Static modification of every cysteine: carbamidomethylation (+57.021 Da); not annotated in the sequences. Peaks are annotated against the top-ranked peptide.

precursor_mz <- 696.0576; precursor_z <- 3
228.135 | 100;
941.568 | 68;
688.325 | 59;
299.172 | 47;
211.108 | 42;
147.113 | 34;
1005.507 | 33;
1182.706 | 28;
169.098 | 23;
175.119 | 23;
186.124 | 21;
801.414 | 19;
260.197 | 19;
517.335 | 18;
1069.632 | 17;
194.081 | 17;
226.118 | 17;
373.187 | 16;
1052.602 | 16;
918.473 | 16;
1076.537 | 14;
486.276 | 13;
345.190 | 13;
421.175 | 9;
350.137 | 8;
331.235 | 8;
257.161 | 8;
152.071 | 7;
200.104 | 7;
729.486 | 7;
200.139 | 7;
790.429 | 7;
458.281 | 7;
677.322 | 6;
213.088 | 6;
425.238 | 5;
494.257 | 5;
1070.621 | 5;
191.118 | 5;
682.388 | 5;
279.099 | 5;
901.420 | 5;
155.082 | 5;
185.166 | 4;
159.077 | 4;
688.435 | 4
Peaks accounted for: y1 at 147.113; y2 at 260.197; y3 at 331.235; y5 at 517.335; y7 at 729.486; y9 at 941.568; y10 at 1069.632; y11 at 1182.706; b2 at 228.135; b3 at 299.172; y10-NH3 at 1052.602; b2-NH3 at 211.108; a2 at 200.139; internal GK at 186.124; internal QA at 200.104; internal PD at 213.088; internal QP at 226.118; internal AGK at 257.161; internal YD at 279.099; internal AYD at 350.137; internal AAYD at 421.175; internal PDLV at 425.238
Matches: {"VQAAYDAGKIQPDLVSVAIK": "99%"}
Precursor error: +1.9 ppm; Cleavages seen: 10 of 19; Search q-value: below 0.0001; Precursor neutral mass: 2085.151 Da; Order not shown by the fragments: V1-Q2, A4-K9, P12-D13, L14-V15, S16-V17

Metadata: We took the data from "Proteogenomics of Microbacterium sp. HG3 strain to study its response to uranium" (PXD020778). Sample: Microbacterium sp. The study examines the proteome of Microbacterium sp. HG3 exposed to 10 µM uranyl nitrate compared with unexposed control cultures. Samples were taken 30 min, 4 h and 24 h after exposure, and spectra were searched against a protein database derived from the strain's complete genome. Enzyme: trypsin. Acquired on Q Exactive HF.